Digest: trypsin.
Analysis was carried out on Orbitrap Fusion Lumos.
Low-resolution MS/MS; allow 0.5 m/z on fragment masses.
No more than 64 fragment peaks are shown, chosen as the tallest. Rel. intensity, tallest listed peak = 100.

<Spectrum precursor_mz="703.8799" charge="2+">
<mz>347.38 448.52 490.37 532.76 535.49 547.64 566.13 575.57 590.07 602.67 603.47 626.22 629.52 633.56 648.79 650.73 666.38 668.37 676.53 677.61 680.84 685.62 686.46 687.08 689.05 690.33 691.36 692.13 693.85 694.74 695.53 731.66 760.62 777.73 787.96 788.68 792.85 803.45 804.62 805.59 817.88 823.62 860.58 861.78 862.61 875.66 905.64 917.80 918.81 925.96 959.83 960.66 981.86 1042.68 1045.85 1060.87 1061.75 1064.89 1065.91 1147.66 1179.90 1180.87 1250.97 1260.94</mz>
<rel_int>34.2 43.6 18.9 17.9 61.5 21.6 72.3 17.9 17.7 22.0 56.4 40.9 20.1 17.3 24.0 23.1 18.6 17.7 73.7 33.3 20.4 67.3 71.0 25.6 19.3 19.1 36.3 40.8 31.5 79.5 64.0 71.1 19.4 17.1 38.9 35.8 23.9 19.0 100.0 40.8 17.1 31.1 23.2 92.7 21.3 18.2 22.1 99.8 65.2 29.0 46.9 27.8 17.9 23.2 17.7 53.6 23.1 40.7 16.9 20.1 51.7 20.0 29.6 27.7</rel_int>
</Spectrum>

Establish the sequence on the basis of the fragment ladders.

Precursor record: m/z 703.8799 | charge 2+ | neutral mass 1405.745 Da.

The y-ion series, read from the C-terminus, with a start of 19.018 (water plus a proton):
y(n) 347.38: +328.36 = a gap, not read here
y(n) 448.52: +101.14 = T
y(n) 547.64: +99.12 = V
y(n) 676.53: +128.89 = E
y(n) 804.62: +128.09 = K/Q
y(n) 917.80: +113.18 = L/I
y(n) 1064.89: +147.09 = F
y(n) 1179.90: +115.01 = D
y(n) 1250.97: +71.07 = A
Step from the final y ion to the whole peptide (MH+): 155.78 = a gap that fits R, or G + V (order open)

b ladder, starting at 1.007 for a proton, read from the N-terminus:
b(n) 490.37: +489.36 = a gap, not read here
b(n) 603.47: +113.10 = L/I
b(n) 731.66: +128.19 = K/Q
b(n) 860.58: +128.92 = E
b(n) 959.83: +99.25 = V
b(n) 1060.87: +101.04 = T
b(n) 1147.66: +86.79 = S
b(n) 1260.94: +113.28 = L/I
Gap from the last b ion to MH+ - H2O: 127.80 = K/Q

Sequence with mass gaps: <gap 155.78>ADFL(K/Q)EVTSL(K/Q). Leu and Ile weigh the same, so both are written L.

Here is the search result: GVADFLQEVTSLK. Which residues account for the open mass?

The gap of 155.78 is GV, calculated 156.090.
Whole peptide: calculated 1405.745 Da, measured 1405.745.

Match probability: 0.99
Annotation: 347.38 [y3] | 448.52 [y4] | 547.64 [y5] | 676.53 [y6] | 804.62 [y7] | 917.80 [y8] | 1064.89 [y9] | 1179.90 [y10] | 1250.97 [y11] | 626.22 [y11++] | 490.37 [b5] | 603.47 [b6] | 731.66 [b7] | 860.58 [b8] | 959.83 [b9] | 1060.87 [b10] | 1147.66 [b11] | 1260.94 [b12] | 1042.68 [b10-H2O] | 677.61 [y6 M+1] | 805.59 [y7 M+1] | 918.81 [y8 M+1] | 960.66 [b9 M+1] | 1061.75 [b10 M+1] | 1065.91 [y9 M+1] | 1180.87 [y10 M+1]